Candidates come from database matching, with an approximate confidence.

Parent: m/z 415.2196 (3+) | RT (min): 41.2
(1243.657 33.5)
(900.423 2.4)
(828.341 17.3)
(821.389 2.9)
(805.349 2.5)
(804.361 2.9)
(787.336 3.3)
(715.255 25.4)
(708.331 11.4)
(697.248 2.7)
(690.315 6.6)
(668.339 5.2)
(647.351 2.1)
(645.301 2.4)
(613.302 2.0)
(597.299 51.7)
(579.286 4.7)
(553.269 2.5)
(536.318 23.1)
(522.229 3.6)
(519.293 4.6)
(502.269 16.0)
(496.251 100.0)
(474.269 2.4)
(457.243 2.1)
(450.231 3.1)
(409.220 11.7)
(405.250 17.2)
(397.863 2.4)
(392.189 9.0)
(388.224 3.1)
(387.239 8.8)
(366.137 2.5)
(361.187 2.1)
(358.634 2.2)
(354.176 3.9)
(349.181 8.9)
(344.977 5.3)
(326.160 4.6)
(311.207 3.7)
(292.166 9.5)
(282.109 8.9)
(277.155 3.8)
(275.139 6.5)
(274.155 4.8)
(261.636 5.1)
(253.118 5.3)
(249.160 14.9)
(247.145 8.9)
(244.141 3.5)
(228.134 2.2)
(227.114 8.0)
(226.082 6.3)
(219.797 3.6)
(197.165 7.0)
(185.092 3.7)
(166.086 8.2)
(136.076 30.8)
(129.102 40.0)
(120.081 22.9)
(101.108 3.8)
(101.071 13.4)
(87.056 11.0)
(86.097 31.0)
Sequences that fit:
1) KYLNQTSRSF	99%
Mods: none
Mass error: +1.0 ppm
Explained intensity: 61%
Bond coverage: 8 of 9
Protein match: Squalene synthase (FDFT1, P37268)
Species: Homo sapiens
Neutral mass: 1242.637 Da
Matched peaks:
(1243.657 33.5) <unassigned>
(900.423 2.4) <unassigned>
(828.341 17.3) <unassigned>
(821.389 2.9) <y7-H2O>
(805.349 2.5) <unassigned>
(804.361 2.9) <unassigned>
(787.336 3.3) <unassigned>
(715.255 25.4) <unassigned>
(708.331 11.4) <y6-NH3>
(697.248 2.7) <unassigned>
(690.315 6.6) <unassigned>
(668.339 5.2) <unassigned>
(647.351 2.1) <b5>
(645.301 2.4) <unassigned>
(613.302 2.0) <unassigned>
(597.299 51.7) <y5>
(579.286 4.7) <y5-H2O>
(553.269 2.5) <unassigned>
(536.318 23.1) <unassigned>
(522.229 3.6) <unassigned>
(519.293 4.6) <b4>
(502.269 16.0) <b4-NH3>
(496.251 100.0) <y4>
(474.269 2.4) <unassigned>
(457.243 2.1) <internal LNQT>
(450.231 3.1) <unassigned>
(409.220 11.7) <y3>
(405.250 17.2) <b3>
(397.863 2.4) <unassigned>
(392.189 9.0) <y3-NH3>
(388.224 3.1) <b3-NH3>
(387.239 8.8) <b3-H2O>
(366.137 2.5) <unassigned>
(361.187 2.1) <unassigned>
(358.634 2.2) <unassigned>
(354.176 3.9) <y6-H2O++>
(349.181 8.9) <unassigned>
(344.977 5.3) <unassigned>
(326.160 4.6) <unassigned>
(311.207 3.7) <unassigned>
(292.166 9.5) <b2>
(282.109 8.9) <unassigned>
(277.155 3.8) <internal YL>
(275.139 6.5) <b2-NH3>
(274.155 4.8) <b2-H2O>
(261.636 5.1) <unassigned>
(253.118 5.3) <y2>
(249.160 14.9) <internal YL-CO>
(247.145 8.9) <unassigned>
(244.141 3.5) <internal SR>
(228.134 2.2) <internal LN>
(227.114 8.0) <unassigned>
(226.082 6.3) <unassigned>
(219.797 3.6) <unassigned>
(197.165 7.0) <unassigned>
(185.092 3.7) <unassigned>
(166.086 8.2) <y1>
(136.076 30.8) <Imm-Y>
(129.102 40.0) <unassigned>
(120.081 22.9) <Imm-F>
(101.108 3.8) <a1>
(101.071 13.4) <Imm-Q>
(87.056 11.0) <Imm-N>
(86.097 31.0) <Imm-L/I>

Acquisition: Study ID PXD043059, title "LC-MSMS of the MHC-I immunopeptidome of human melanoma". Taxon: Homo sapiens. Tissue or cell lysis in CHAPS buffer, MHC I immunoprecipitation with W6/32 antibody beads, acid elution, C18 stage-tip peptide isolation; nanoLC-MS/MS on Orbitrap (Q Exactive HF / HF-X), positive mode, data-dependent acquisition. The sample: extract: MHC class I immunoprecipitated peptides. Take into account that no protease digestion was applied to these peptides.